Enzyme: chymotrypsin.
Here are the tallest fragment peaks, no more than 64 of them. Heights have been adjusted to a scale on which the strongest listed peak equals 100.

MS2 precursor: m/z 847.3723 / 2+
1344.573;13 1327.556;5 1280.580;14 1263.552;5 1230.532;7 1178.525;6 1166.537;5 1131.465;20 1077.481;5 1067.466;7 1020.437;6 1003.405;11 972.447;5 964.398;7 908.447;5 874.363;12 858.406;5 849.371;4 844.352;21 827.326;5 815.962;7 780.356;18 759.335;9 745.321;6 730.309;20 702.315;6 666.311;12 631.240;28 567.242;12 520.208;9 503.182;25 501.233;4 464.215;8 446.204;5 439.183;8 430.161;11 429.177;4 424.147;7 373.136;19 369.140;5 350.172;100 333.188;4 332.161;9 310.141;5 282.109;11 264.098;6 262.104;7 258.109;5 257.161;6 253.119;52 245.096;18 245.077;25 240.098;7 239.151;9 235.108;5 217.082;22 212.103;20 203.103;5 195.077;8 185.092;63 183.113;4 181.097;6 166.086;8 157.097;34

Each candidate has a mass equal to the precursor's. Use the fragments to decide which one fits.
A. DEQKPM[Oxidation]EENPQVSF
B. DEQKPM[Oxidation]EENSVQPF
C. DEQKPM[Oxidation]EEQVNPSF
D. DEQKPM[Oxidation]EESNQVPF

DEQKPM[Oxidation]EEQVNPSF, listed as C. Match counts for b and y ions: 8 for A, 7 for B, 13 for C and 7 for D.

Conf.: secure
Assignments:
* 157.097 = internal-PS-CO
* 166.086 = y1
* 185.092 = internal-PS
* 212.103 = internal-NP
* 217.082 = a2
* 235.108 = y2-H2O
* 240.098 = internal-EQ-H2O
* 245.077 = b2
* 245.096 = internal-PM[Oxidation]
* 253.119 = y2
* 257.161 = internal-QK
* 258.109 = internal-EQ
* 332.161 = y3-H2O
* 350.172 = y3
* 373.136 = b3
* 446.204 = y4-H2O
* 464.215 = y4
* 501.233 = b4
* 503.182 = internal-PM[Oxidation]EE
* 631.240 = internal-PM[Oxidation]EEQ
* 730.309 = internal-PM[Oxidation]EEQV
* 745.321 = b6
* 874.363 = b7
* 1003.405 = b8
* 1067.466 = b9-CH4SO
* 1131.465 = b9
* 1166.537 = b10-CH4SO
* 1230.532 = b10
* 1280.580 = b11-CH4SO
* 1327.556 = b11-NH3
* 1344.573 = b11